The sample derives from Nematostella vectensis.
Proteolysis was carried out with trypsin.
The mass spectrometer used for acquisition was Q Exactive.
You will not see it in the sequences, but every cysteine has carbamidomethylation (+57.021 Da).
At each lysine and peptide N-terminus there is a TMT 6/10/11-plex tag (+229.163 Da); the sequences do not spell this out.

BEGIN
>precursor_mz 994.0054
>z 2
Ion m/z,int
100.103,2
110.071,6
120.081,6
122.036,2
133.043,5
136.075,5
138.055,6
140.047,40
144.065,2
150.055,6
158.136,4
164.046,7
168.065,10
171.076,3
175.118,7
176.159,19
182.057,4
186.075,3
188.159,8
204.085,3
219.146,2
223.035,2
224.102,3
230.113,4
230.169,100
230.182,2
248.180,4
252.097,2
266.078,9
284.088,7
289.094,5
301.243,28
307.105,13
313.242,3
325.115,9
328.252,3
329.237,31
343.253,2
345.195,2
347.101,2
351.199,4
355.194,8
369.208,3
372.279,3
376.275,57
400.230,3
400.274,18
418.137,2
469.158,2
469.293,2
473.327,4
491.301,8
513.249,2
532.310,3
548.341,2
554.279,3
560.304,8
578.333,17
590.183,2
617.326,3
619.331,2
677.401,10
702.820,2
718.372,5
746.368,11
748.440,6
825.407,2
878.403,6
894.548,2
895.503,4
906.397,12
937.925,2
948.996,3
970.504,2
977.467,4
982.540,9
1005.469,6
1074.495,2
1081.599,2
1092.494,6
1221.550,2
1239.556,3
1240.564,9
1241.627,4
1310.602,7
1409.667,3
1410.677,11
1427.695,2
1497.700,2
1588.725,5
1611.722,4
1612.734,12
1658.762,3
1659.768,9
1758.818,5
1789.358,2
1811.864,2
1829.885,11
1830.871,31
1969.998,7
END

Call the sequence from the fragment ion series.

Given a precursor m/z of 994.0054 and a charge of 2+, the neutral mass equals 1985.996 Da.

Reading from the C-terminal end, the y series starts at water plus a proton (19.018):
y1 376.275: +357.257 = K(+229.16)
y2 491.301: +115.026 = D
y3 578.333: +87.032 = S
y4 677.401: +99.068 = V
y5 748.440: +71.039 = A
y6 895.503: +147.063 = F
y7 982.540: +87.037 = S
y8 1081.599: +99.059 = V
y9 1241.627: +160.028 = C(+57.02)
y 1427.695: +186.068 = possibly W, or A + D, or E + G
y 1658.762: +231.067 = possibly A + C(+57.02)
The gap from the last y ion to the whole peptide (MH+) is 328.24, which corresponds to V with the terminal +229.16

Beginning at a proton (1.007), read the b ions from the N-terminus:
b1 329.237: +328.230 = V with the terminal +229.16
b2 400.274: +71.037 = A
b3 560.304: +160.030 = C(+57.02)
b4 617.326: +57.022 = G
b5 746.368: +129.042 = E
b6 906.397: +160.029 = C(+57.02)
b7 1005.469: +99.072 = V
b8 1092.494: +87.025 = S
b9 1239.556: +147.062 = F
b10 1310.602: +71.046 = A
b11 1409.667: +99.065 = V
b13 1611.722: +202.055 = possibly D + S
Subtracting water and the last b ion from MH+: 357.27 = K(+229.16)

Spectrum assigned to VACGECVSFAVSDK (calc. 1985.996 Da).

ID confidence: confident
Ion assignments:
| m/z | ion |
|---|---|
| 120.08 | imm F |
| 133.04 | imm C(cam) |
| 230.17 | tag ion |
| 289.09 | int(ACG) |
| 301.24 | a_1 |
| 329.24 | b_1 |
| 347.10 | int(CGE) |
| 372.28 | a_2 |
| 376.28 | y_1 |
| 400.27 | b_2 |
| 418.14 | int(ACGE) |
| 491.30 | y_2 |
| 532.31 | a_3 |
| 560.30 | b_3 |
| 578.33 | y_3 |
| 617.33 | b_4 |
| 677.40 | y_4 |
| 718.37 | a_5 |
| 746.37 | b_5 |
| 748.44 | y_5 |
| 878.40 | a_6 |
| 895.50 | y_6 |
| 906.40 | b_6 |
| 977.47 | a_7 |
| 982.54 | y_7 |
| 1005.47 | b_7 |
| 1074.50 | b_8-H2O |
| 1081.60 | y_8 |
| 1092.49 | b_8 |
| 1221.55 | b_9-H2O |
| 1239.56 | b_9 |
| 1241.63 | y_9 |
| 1310.60 | b_10 |
| 1409.67 | b_11 |
| 1410.68 | y_11-NH3 |
| 1427.70 | y_11 |
| 1611.72 | b_13 |
| 1658.76 | y_13 |